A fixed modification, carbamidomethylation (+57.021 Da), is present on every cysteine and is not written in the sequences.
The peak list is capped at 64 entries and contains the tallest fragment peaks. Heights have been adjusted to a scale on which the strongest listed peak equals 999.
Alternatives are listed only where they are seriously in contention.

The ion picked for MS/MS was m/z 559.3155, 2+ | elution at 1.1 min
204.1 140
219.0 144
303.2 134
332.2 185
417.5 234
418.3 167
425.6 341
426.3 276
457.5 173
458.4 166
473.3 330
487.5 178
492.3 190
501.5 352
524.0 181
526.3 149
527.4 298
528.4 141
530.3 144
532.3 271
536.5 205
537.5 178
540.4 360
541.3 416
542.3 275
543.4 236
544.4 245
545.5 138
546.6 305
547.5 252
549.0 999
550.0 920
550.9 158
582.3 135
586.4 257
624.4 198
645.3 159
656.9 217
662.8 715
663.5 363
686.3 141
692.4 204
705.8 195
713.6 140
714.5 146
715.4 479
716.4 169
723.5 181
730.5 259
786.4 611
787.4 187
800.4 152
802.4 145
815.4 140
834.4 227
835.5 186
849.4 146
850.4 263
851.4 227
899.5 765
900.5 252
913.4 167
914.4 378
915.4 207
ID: AM[Oxidation]LAELGLVGK
ID confidence: toss-up
Other possibilities: AM[Oxidation]LAEIGLVGK - toss-up
The sequence fits with Ile and with Leu.
Precursor neutral mass: 1116.616 Da
Interpreted peaks for the leading candidate: y2 at 204.1, y3 at 303.2, y5 at 473.3, y6 at 586.4, y7 at 715.4, y8 at 786.4, y9 at 899.5, y10²⁺ at 524.0, b2 at 219.0, b3 at 332.2, b5 at 532.3, b6 at 645.3, b8 at 815.4, b9 at 914.4, y7 isotope at 716.4, y8 isotope at 787.4, y9 isotope at 900.5, b9 isotope at 915.4

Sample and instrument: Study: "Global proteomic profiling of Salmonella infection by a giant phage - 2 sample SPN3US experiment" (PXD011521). The study profiles the proteome of Salmonella enterica serovar Typhimurium cells infected with the giant phage SPN3US. It compares them with an uninfected culture at 20 minutes post infection. Each sample's gel lane was cut into six slices that were analysed separately. Proteins were digested with trypsin. The instrument was LTQ Orbitrap Velos. The fragment scans are low resolution (about ±0.5 m/z).